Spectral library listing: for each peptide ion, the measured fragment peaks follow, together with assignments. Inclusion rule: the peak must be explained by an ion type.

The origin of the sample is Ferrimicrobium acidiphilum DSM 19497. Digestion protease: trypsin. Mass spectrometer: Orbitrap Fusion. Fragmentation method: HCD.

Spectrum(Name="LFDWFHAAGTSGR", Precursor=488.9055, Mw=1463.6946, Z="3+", peakList=[(159.091, 10, "immonium W"), (233.165, 55, "a_2"), (261.159, 15, "b_2"), (274.120, 9, "DW-CO internal"), (285.134, 7, "FH internal"), (302.114, 11, "DW internal"), (378.692, 53, "y_8 2+"), (449.183, 11, "FDW internal"), (452.227, 25, "y_9 2+"), (477.244, 18, "y_5"), (545.266, 23, "y_10 2+"), (548.279, 61, "y_6"), (594.266, 16, "y_11-NH3 2+"), (602.780, 100, "y_11 2+"), (619.317, 75, "y_7"), (676.314, 84, "y_12 2+"), (756.376, 53, "y_8"), (903.445, 24, "y_9")])
ID confidence: 0.99